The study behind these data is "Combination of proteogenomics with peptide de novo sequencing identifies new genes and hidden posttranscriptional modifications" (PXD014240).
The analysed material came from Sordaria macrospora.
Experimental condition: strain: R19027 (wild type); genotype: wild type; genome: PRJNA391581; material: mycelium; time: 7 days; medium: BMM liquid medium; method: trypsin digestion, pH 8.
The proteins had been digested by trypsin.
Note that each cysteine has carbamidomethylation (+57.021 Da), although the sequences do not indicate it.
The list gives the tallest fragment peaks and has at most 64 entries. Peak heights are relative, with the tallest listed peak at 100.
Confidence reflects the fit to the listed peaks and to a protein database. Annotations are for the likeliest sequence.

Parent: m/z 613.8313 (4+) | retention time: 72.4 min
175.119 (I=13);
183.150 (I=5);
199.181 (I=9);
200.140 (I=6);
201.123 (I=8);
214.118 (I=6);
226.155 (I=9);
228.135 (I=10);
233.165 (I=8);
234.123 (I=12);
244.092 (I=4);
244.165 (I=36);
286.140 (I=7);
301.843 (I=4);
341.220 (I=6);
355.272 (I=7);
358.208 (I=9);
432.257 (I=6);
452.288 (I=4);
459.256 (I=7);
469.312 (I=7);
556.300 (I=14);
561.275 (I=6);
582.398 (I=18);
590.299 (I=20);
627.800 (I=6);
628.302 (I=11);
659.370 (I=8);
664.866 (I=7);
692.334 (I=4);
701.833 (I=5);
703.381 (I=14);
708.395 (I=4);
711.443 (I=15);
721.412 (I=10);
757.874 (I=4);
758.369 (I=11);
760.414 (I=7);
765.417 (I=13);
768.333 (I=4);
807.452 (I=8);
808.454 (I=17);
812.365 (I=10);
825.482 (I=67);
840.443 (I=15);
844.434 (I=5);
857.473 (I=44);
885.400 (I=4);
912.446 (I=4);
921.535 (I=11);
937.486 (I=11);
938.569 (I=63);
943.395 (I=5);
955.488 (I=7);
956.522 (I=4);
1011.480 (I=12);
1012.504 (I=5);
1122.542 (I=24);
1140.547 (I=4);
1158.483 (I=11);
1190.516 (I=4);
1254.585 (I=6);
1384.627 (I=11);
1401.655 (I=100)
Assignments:
m/z 244.165: y2 +PK
m/z 358.208: y3 +N
m/z 459.256: y4 +T
m/z 590.299: y5 +M
m/z 703.381: y6 +L
m/z 840.443: y7 +H
m/z 1254.585: y11
m/z 627.800: y11^2
m/z 1401.655: y12 +F
m/z 757.874: y13^2 +I
m/z 355.272: b3 +KLI
m/z 469.312: b4 +N
m/z 582.398: b5 +L
m/z 711.443: b6 +E
m/z 825.482: b7 +N
m/z 938.569: b8 +L
m/z 721.412: b12^2
m/z 1122.542: y10-NH3
m/z 561.275: y10-H2O^2
m/z 1384.627: y12-NH3
m/z 692.334: y12-H2O^2
m/z 452.288: b4-NH3
m/z 226.155: b4-H2O^2
m/z 808.454: b7-NH3
m/z 921.535: b8-NH3
m/z 200.140: internal IN-CO
m/z 228.135: internal IN
m/z 244.092: internal EN
m/z 341.220: internal LIN
Top hit: KLINLENLIFDQGNHLMTNPK 0.99
Modified residues: none | Error: +0.7 ppm | Matched intensity: 63% | Backbone bonds with an ion: 15 of 20 | Taxon: Sordaria macrospora | Measured neutral mass: 2451.296 Da